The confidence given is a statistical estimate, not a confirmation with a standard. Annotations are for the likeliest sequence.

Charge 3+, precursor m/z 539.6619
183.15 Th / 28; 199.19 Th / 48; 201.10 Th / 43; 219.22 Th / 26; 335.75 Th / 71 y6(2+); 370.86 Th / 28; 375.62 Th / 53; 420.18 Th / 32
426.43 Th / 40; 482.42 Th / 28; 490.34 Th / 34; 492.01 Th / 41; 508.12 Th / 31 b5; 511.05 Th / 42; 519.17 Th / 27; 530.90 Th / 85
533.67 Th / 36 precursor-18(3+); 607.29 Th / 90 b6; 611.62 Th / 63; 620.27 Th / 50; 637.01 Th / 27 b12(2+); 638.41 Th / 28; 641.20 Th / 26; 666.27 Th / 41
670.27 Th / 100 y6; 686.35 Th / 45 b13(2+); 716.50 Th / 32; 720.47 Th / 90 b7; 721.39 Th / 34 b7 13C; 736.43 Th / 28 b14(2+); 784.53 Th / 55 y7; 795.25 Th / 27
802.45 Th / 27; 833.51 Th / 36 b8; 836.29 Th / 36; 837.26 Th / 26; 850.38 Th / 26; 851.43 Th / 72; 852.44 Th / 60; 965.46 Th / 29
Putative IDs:
1) SVAHLVILNPEVVVK (very strong, 99%)
Calculated mass: 1615.9661 Da; Precursor mass error: -1.4 ppm; Bonds covered: 8 of 14; Protein: Gem (Nuclear organelle) associated protein 4 (Gemin4, Q6P6L6); Specificity: one end was not made by the enzyme

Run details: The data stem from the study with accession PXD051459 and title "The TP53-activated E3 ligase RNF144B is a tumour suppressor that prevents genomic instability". The sample was prepared from Mus musculus. Sample conditions: material: oncogene-expressing (E1A, HRas G12V) mouse embryonic fibroblasts; genotype: Rnf144b knockdown (shRNA); medium: DMEM with 10% FBS. Proteins were subjected to digestion with trypsin. Tandem mass spectra were obtained on Orbitrap Eclipse by means of HCD fragmentation. Low-resolution MS/MS; allow 0.5 m/z on fragment masses.